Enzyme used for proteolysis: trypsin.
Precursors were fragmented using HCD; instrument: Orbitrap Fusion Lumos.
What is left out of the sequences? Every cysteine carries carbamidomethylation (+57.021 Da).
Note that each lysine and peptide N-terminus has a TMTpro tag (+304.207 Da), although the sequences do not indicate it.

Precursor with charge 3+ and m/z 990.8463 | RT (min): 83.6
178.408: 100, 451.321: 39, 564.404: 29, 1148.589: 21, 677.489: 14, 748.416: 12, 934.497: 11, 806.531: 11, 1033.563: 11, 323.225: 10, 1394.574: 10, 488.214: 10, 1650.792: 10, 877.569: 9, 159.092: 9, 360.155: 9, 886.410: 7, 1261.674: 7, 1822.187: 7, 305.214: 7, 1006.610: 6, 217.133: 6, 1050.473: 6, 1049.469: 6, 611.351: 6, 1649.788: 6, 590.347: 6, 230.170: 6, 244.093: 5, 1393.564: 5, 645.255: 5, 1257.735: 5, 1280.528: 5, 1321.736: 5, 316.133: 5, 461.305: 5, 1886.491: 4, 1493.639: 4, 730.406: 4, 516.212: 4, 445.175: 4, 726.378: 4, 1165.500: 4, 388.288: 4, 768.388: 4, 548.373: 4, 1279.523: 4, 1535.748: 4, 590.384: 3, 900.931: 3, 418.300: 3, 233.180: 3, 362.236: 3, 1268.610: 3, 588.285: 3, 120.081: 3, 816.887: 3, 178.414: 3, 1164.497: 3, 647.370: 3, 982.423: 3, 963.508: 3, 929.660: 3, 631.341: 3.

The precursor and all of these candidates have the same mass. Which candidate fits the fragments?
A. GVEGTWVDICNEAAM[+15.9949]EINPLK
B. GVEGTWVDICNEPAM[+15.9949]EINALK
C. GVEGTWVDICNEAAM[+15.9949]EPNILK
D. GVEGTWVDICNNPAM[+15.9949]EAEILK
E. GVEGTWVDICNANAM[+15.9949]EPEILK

Answer: D
For the b and y ions, the match counts are 12 for A, 12 for B, 13 for C, 18 for D and 14 for E.

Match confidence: 99%
Peak assignments:
159.092  imm W
305.214  whole tag
316.133  internal PAM[+15.9949]
362.236  b1
445.175  internal PAM[+15.9949]E
451.321  y1
461.305  b2
488.214  internal VDIC
516.212  internal PAM[+15.9949]EA
564.404  y2
590.347  b3
645.255  internal PAM[+15.9949]EAE
647.370  b4
677.489  y3
730.406  b5-H2O
748.416  b5
806.531  y4
877.569  y5
934.497  b6
1006.610  y6
1033.563  b7
1148.589  b8
1257.735  y9-CH4SO
1261.674  b9
1321.736  y9
1535.748  b11
1649.788  b12
1650.792  b12 iso1